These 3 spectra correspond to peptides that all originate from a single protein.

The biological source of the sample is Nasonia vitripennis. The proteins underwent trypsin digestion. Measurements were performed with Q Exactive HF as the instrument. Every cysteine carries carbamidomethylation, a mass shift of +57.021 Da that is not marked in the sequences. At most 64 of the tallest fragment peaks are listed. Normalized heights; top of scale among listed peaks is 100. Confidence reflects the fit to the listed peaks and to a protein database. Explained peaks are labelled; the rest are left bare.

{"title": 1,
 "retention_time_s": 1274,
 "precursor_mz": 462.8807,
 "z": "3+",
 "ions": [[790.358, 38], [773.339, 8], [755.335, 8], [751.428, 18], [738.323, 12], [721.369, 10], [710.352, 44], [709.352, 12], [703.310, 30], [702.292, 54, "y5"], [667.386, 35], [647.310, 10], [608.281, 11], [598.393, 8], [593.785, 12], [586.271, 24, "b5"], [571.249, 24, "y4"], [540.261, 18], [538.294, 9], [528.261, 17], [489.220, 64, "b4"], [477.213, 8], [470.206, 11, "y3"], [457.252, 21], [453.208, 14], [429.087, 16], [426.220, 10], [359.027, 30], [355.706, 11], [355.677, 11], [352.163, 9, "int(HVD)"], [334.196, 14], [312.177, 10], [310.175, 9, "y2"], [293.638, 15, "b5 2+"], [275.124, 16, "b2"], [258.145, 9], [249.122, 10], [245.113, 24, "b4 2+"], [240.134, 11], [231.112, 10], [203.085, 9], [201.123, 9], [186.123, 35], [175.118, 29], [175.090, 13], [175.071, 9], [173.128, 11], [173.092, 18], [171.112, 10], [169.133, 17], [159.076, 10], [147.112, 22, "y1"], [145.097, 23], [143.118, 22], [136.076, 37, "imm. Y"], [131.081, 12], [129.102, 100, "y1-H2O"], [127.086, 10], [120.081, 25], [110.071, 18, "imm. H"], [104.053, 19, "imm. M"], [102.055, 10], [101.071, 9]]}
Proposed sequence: HHVDPVMTCYK
Conf.: very high
Likely also present: KIGVTVSYNNHR, 3+, precursor 463.25. Ions: 175.118: y1, 312.177: y2, 426.220: y3, 540.261: y4, 598.393: b6, 790.358: y6

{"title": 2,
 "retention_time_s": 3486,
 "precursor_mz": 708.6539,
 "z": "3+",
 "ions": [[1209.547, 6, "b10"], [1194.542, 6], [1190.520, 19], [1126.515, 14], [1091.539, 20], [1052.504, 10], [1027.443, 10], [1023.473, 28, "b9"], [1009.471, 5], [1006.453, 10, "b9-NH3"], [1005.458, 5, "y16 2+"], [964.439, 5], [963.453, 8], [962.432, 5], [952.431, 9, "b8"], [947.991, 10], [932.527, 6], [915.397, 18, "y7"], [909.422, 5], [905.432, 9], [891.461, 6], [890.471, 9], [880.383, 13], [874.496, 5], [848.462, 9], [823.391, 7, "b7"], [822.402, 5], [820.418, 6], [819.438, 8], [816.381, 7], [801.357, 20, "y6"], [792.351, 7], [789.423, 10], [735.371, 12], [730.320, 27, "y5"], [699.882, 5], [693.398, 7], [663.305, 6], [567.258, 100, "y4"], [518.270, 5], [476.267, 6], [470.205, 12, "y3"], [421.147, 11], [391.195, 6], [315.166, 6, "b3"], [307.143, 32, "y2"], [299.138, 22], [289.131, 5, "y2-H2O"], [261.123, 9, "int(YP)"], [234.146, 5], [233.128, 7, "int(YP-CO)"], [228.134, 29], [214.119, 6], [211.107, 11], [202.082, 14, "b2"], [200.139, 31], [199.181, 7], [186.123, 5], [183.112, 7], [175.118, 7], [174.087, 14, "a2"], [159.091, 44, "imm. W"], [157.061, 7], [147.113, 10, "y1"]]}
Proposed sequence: NSLEIHEEAWNAYPYCK
Conf.: very high
Likely also present: GFCFLEYESHK, 2+, precursor 708.82. Ions: 663.305: y5, 792.351: y6, 905.432: y7, 1052.504: y8

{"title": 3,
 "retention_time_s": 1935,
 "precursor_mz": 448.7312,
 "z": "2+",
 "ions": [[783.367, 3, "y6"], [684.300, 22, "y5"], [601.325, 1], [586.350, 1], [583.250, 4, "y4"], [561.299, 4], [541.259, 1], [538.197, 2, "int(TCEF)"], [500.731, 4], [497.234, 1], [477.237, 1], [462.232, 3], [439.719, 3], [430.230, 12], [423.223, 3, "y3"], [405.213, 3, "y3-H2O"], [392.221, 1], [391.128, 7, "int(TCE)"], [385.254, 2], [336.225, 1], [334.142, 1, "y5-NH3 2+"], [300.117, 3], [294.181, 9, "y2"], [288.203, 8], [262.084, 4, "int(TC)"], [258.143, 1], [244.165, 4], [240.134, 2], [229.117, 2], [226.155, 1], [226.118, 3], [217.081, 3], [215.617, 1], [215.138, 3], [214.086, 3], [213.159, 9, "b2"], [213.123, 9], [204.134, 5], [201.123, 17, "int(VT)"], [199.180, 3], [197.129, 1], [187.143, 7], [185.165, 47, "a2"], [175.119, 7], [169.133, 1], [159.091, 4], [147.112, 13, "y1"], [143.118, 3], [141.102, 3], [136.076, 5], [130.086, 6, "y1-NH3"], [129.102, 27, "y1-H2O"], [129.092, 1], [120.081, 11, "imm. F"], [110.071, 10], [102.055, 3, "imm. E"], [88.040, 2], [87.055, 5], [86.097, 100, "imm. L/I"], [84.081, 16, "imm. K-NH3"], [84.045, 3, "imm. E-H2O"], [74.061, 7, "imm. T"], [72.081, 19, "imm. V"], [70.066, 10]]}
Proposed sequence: LVTCEFK
Conf.: very high

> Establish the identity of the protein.
Phosphatidylinositol transfer protein N-terminal domain-containing protein (100118122, A0A7M7GCT6).

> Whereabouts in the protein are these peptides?
NSLEIHEEAWNAYPYCK (84-100), HHVDPVMTCYK (185-195), LVTCEFK (196-202).

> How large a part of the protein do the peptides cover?
They cover 35 of 271 residues (13%).